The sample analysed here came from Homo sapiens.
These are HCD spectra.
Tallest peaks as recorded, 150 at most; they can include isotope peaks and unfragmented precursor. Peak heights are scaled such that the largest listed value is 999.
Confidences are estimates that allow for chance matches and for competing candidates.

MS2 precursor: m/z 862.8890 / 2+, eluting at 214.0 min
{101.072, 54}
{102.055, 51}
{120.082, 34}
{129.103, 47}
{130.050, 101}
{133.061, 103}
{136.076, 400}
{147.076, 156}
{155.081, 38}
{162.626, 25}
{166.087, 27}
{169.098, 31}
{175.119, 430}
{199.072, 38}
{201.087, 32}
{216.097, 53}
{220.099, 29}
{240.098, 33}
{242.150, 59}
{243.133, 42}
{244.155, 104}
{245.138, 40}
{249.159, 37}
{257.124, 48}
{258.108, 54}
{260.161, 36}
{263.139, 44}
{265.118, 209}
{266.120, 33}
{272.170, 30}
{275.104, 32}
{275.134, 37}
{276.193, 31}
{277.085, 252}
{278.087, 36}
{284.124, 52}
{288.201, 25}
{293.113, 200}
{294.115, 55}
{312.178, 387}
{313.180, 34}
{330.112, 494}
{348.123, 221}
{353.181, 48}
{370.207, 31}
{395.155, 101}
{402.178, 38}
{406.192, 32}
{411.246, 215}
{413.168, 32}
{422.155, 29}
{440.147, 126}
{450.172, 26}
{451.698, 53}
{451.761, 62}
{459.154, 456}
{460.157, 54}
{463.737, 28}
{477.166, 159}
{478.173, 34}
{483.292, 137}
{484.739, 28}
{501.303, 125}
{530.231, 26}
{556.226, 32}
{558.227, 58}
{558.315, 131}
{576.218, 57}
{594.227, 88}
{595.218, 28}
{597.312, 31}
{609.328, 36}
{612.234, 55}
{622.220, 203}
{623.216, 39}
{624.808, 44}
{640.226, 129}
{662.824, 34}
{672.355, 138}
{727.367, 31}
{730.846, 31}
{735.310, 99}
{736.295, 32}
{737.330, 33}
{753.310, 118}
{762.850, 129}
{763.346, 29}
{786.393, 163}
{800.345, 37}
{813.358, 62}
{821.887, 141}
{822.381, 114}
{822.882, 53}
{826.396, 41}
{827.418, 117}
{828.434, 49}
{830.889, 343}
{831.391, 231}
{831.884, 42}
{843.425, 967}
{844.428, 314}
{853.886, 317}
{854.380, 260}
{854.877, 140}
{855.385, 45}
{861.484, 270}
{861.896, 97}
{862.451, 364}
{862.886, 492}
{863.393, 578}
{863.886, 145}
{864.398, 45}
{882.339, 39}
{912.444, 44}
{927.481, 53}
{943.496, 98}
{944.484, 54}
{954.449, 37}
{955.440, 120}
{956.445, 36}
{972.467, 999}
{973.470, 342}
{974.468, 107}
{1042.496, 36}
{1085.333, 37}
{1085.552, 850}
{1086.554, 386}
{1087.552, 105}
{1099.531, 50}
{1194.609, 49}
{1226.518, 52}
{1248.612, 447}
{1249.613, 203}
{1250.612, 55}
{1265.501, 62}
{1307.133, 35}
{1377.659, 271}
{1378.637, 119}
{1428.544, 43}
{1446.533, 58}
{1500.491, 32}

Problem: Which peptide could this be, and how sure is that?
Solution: EAM[Oxidation]EYLEGNNFVHR, probability 99%

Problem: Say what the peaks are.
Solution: 972.467 y8 | 843.425 y7 | 1085.552 y9 | 863.393 parent++ isotope | 330.112 b3-H2O | 862.886 parent++ | 459.154 b4-H2O | 1248.612 y10 | 175.119 y1 | 136.076 imm. Y | 312.178 y2 | 1086.554 y9 isotope | 830.889 parent-CH4SO++ | 973.470 y8 isotope | 853.886 parent-H2O++ | 844.428 y7 isotope | 1377.659 y11 | 854.380 parent-H2O++ isotope | 277.085 M[Oxidation]E internal | 831.391 parent-CH4SO++ isotope | 348.123 b3 | 411.246 y3 | 265.118 EY-CO internal | 1249.613 y10 isotope | 622.220 b5-H2O | 293.113 EY internal | 786.393 y6 | 477.166 b4 | 854.877 parent-H2O++ 2nd isotope | 672.355 y5 | 558.315 y4 | 640.226 b5 | 762.850 y12++ | 440.147 M[Oxidation]EY internal | 955.440 y8-NH3 | 753.310 b6 | 974.468 y8 2nd isotope | 1087.552 y9 2nd isotope | 735.310 b6-H2O | 612.234 a5 | 1250.612 y10 2nd isotope | 294.115 EY internal isotope | 460.157 b4-H2O isotope | 284.124 b3-CH4SO | 102.055 a1 | 855.385 parent-H2O++ 3rd isotope | 624.808 y10++ | 243.133 LE internal | 826.396 y7-NH3 | 954.449 y8-H2O | 956.445 y8-NH3 isotope | 278.087 M[Oxidation]E internal isotope | 120.082 imm. F | 478.173 b4 isotope | 313.180 y2 isotope | 266.120 EY-CO internal isotope | 275.104 EY-H2O internal | 201.087 b2 | 413.168 b4-CH4SO | 730.846 y12-CH4SO++ | 763.346 y12++ isotope

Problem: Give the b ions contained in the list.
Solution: b2, b3, b4, b5 and b6.

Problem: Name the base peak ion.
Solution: The peak at m/z 972.467 is the ion y8, which here means the last 8 residues (EGNNFVHR), charge 1+.

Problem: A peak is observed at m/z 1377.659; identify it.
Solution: The signal at m/z 1377.659 corresponds to y11, namely the last 11 residues (EYLEGNNFVHR), charge 1+.